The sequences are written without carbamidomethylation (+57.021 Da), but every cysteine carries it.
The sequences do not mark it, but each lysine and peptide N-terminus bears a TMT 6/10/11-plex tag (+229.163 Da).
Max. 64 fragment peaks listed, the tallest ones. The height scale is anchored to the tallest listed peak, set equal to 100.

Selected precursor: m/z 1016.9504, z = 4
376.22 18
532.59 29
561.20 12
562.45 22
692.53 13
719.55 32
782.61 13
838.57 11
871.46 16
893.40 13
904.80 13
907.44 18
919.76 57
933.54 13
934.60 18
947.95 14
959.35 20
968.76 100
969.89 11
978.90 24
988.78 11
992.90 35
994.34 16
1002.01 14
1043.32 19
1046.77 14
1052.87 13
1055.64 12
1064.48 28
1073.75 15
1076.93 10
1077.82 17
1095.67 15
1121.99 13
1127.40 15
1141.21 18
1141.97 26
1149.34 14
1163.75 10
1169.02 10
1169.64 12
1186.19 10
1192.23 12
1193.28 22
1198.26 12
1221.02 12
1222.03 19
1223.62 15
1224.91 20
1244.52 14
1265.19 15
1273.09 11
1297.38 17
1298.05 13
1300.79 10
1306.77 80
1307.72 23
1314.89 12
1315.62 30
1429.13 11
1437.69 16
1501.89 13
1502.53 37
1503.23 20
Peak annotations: y1 at 376.22, y3 at 562.45, y5 at 838.57, y19 2+ at 1224.91, y28 3+ at 1127.40, b13 at 1502.53, b18 2+ at 1076.93, b21 2+ at 1221.02, b26 2+ at 1501.89, y18 2+ or b20 2+ at 1141.21, b23 2+ or b24-H3PO4 2+ at 1314.89, p-H3PO4 4+ at 992.90
Matches:
- GPSSQEDESGGLEDS[Phospho]PDRGACSTPEM[Oxidation]PQFESVK	uncertain, 50%
- GPSS[Phospho]QEDESGGLEDSPDRGACSTPEM[Oxidation]PQFESVK	outside chance, 15%
- GPS[Phospho]SQEDESGGLEDSPDRGACSTPEM[Oxidation]PQFESVK	outside chance, 10%
- GPSSQEDES[Phospho]GGLEDSPDRGACSTPEM[Oxidation]PQFESVK	outside chance, 10%
- other	outside chance, 15%
Species: Mus musculus
Precursor neutral mass: 4063.772 Da

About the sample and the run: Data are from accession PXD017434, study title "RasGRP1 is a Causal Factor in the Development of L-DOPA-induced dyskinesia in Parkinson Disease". The sample was taken from Mus musculus. The proteins had been digested by trypsin. Spectra were recorded on Orbitrap Fusion using CID fragmentation. Fragments were measured at unit resolution, so match them within 0.5 m/z.